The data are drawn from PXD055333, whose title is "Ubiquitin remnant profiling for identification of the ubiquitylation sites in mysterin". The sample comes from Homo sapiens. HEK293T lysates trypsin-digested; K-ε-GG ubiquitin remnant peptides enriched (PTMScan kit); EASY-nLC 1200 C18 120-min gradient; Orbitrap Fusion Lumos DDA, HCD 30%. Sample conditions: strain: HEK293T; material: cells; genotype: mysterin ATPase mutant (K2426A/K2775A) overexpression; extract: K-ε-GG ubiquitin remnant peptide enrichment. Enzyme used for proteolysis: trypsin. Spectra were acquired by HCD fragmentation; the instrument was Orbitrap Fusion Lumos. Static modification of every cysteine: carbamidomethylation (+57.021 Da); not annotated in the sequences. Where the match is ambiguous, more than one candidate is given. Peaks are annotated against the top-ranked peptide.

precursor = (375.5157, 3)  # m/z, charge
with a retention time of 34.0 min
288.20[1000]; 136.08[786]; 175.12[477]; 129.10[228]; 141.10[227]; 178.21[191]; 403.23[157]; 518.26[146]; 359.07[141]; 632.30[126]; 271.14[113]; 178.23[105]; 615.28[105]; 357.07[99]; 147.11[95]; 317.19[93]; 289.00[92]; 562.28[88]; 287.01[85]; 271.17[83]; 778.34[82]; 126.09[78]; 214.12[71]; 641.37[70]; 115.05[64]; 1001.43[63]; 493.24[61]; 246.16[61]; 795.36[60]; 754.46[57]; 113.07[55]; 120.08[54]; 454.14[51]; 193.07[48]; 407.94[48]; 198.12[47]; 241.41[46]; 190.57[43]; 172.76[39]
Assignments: imm. Y 136.08, y1 175.12, y2-NH3 271.17, y2 288.20, y3 403.23, b3 493.24, y4 518.26, y5-NH3 615.28, y5 632.30, y6 795.36
Possible identities:
1) SK[+114.0429]YNDDIR, probability 99%
Modified residues: a diglycine remnant of ubiquitin on K2
Chemical formula: C46H73N15O18
Theoretical neutral mass: 1123.5258 Da
Cleavages seen: 6 of 7
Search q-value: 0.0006
From protein: Mitochondrial fission 1 protein (FIS1, Q9Y3D6)
Residues: 45-52
Taxon: Homo sapiens
Neutral mass: 1123.525 Da
Residues whose order the peaks leave open: S1-K2